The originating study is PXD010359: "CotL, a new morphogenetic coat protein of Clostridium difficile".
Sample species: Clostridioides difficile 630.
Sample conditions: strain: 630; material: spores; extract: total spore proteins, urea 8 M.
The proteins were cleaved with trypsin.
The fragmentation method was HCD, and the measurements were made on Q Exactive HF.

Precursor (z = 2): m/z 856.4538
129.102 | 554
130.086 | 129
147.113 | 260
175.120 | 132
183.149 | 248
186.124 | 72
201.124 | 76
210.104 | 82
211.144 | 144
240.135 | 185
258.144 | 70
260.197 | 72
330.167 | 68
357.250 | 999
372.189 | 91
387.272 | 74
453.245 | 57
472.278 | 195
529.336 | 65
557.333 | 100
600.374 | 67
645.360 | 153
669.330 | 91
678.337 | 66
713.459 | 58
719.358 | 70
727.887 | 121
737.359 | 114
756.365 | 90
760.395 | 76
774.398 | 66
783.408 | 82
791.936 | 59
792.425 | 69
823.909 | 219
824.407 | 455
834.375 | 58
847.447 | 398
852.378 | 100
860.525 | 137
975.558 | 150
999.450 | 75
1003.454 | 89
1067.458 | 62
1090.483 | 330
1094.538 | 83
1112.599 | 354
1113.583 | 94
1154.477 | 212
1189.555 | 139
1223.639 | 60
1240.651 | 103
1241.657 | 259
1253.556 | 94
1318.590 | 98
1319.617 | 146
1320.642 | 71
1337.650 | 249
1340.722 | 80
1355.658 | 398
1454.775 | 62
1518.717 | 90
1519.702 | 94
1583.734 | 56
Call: EKNVEHDFLKDPIK
Conf.: 99%
Calculated monoisotopic mass: 1710.8941 Da
Error: -0.6 ppm
Backbone bonds with an ion: 13 of 13
From protein: Cytosol non-specific dipeptidase (pepD, Q189Q4)
Position in protein: 85-98
Species: Clostridioides difficile
Measured neutral mass: 1710.893 Da
Assigned peaks: y3 (357.250) | y1-H2O (129.102) | prec-H2O^2 (847.447) | b11 (1355.658) | y9 (1112.599) | y1 (147.113) | y10 (1241.657) | b11-H2O (1337.650) | internal PI-CO (183.149) | y4 (472.278) | b2-H2O (240.135) | y8 (975.558) | internal PI (211.144) | y7 (860.525) | y1-NH3 (130.086) | y12^2 (727.887) | b6 (737.359) | b10 (1240.651) | b7 (852.378) | b11-H2O^2 (669.330) | b3 (372.189) | b9-H2O (1094.538) | b13^2 (783.408) | y11 (1340.722) | b8 (999.450) | y2 (260.197) | b6-H2O (719.358) | b2 (258.144) | y5 (600.374) | b11^2 (678.337) | b13-H2O^2 (774.398) | y12 (1454.775) | y10-H2O (1223.639) | y13^2 (791.936) | b7-H2O (834.375) | y6 (713.459) | b4-H2O (453.245)
Another precursor seems to contribute: KSLEVSC(+57.02)M(+15.99)DEEVIR/2 at m/z 855.90, with y1 (175.120) | y3 (387.272) | b5 (557.333) | y5 (645.360) | y8 (1067.458) | y9 (1154.477) | y10 (1253.556)